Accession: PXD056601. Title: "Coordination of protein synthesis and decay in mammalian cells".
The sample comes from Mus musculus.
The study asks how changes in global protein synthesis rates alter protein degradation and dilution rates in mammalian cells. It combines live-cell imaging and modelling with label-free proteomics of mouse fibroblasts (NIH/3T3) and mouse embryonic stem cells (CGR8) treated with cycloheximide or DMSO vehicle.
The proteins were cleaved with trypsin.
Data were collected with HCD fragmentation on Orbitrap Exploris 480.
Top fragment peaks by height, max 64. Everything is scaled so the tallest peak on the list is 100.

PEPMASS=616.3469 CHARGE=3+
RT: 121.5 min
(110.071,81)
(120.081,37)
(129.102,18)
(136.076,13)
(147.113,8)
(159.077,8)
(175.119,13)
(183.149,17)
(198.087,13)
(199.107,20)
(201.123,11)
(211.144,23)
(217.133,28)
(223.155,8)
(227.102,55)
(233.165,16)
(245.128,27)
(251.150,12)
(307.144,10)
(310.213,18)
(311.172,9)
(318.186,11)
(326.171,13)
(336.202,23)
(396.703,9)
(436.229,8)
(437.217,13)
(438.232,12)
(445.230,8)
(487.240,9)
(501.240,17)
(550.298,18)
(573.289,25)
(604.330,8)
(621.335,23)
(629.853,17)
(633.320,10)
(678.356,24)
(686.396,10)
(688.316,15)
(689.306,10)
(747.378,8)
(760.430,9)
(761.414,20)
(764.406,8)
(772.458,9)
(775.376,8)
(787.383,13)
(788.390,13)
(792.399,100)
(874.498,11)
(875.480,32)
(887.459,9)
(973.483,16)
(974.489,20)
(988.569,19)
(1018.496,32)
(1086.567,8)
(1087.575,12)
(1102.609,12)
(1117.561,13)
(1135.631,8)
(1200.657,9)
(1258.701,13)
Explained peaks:
y(1) +R: 175.12
y(5): 633.32
y(6) +K: 761.41
y(7) +I: 874.50
y(9) +DL: 1102.61
y(11) +GV: 1258.70
y(11) 2+: 629.85
y(12) 2+ +I: 686.40
b(2) +GT: 159.08
y(11)-NH3 2+: 621.34
b(3)-H2O: 198.09
b(4)-H2O: 311.17
immonium F: 120.08
Peptide: GTGLFIGVDLIKDETLR
Match confidence: 0.99
Other contenders: none close
PTMs: none
Elemental formula: C83H139N21O26
Calculated monoisotopic mass: 1846.0200 Da
Precursor error: -0.6 ppm
Bond coverage: 8 of 16
Protein: 5-phosphohydroxy-L-lysine phospho-lyase (Phykpl, Q8R1K4)
Protein positions: 362-378
Taxon: Mus musculus
Observed mass: 1846.019 Da
Residues the ladder does not order: G1-T2, G3-F5, G7-V8, D9-L10, D13-L16